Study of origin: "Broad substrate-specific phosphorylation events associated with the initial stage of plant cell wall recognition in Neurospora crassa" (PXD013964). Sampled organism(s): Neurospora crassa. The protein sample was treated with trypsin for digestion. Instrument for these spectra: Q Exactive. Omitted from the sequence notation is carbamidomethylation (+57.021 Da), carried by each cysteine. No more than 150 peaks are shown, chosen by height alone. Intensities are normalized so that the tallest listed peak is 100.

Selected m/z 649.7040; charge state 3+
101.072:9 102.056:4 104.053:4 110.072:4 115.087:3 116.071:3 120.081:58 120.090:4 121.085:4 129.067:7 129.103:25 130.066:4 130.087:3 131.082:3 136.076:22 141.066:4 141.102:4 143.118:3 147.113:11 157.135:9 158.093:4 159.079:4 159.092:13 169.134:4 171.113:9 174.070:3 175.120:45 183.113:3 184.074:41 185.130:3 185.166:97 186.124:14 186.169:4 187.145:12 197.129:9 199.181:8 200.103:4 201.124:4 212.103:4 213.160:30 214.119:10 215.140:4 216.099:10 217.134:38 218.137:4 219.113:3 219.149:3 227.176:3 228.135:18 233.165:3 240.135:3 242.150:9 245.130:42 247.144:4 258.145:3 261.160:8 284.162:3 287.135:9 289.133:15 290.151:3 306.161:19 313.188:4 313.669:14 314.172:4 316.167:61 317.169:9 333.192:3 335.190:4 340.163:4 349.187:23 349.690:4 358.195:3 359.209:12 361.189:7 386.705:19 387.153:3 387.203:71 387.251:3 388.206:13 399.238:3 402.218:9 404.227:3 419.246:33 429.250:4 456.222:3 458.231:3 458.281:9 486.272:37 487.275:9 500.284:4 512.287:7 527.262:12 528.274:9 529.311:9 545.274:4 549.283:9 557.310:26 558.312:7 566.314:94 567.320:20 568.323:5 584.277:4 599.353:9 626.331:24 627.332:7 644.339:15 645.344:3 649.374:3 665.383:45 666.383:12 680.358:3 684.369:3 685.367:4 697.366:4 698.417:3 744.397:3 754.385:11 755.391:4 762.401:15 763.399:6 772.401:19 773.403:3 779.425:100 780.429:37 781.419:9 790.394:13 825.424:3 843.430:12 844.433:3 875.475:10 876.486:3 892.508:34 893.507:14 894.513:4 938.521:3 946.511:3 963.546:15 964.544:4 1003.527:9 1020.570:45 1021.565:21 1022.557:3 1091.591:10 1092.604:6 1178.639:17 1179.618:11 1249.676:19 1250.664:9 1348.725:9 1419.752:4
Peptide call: LVPFAAVASAGALNVFLMR (prob. 99%)
Theoretical neutral mass: 1946.0812 Da | Error: +4.6 ppm | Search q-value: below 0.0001 | Residues whose order the peaks leave open: L1-V2, P3-A6, S9-A10
Marked peaks:
| m/z | ion |
|---|---|
| 101.072 | int. AG-CO |
| 104.053 | immonium M |
| 120.081 | immonium F |
| 121.085 | immonium F isotope |
| 129.067 | int. AG |
| 143.118 | int. AV-CO |
| 157.135 | int. AL-CO |
| 158.093 | y1-NH3 |
| 169.134 | int. VP-CO |
| 171.113 | int. AV |
| 175.120 | y1 |
| 185.130 | int. AL |
| 185.166 | a2 |
| 186.124 | int. NV-CO |
| 186.169 | a2 isotope |
| 197.129 | int. VP |
| 200.103 | int. AGA |
| 213.160 | b2 |
| 214.119 | int. NV |
| 216.099 | int. SAG |
| 217.134 | int. PF-CO |
| 218.137 | int. PF-CO isotope |
| 219.113 | int. FA |
| 219.149 | int. VF-CO |
| 228.135 | int. LN |
| 233.165 | int. FL-CO |
| 240.135 | int. VAS-H2O |
| 242.150 | int. AAV |
| 245.130 | int. PF |
| 247.144 | int. VF |
| 258.145 | int. VAS |
| 261.160 | int. FL |
| 287.135 | int. ASAG |
| 289.133 | y2-NH3 |
| 290.151 | int. FAA |
| 306.161 | y2 |
| 313.188 | int. AAVA |
| 316.167 | int. PFA |
| 317.169 | int. PFA isotope |
| 333.192 | y5^2 |
| 361.189 | int. NVF |
| 387.203 | int. PFAA |
| 388.206 | int. PFAA isotope |
| 402.218 | y3-NH3 |
| 419.246 | y3 |
| 486.272 | int. PFAAV |
| 487.275 | int. PFAAV isotope |
| 549.283 | y4-NH3 |
| 557.310 | int. PFAAVA |
| 558.312 | int. PFAAVA isotope |
| 566.314 | y4 |
| 567.320 | y4 isotope |
| 568.323 | y4 2nd isotope |
| 599.353 | b6 |
| 665.383 | y5 |
| 666.383 | y5 isotope |
| 698.417 | b7 |
| 762.401 | y6-NH3 |
| 763.399 | y6-NH3 isotope |
| 779.425 | y6 |
| 780.429 | y6 isotope |
| 875.475 | y7-NH3 |
| 876.486 | y7-NH3 isotope |
| 892.508 | y7 |
| 893.507 | y7 isotope |
| 894.513 | y7 2nd isotope |
| 946.511 | y8-NH3 |
| 963.546 | y8 |
| 964.544 | y8 isotope |
| 1020.570 | y9 |
| 1021.565 | y9 isotope |
| 1178.639 | y11 |
| 1249.676 | y12 |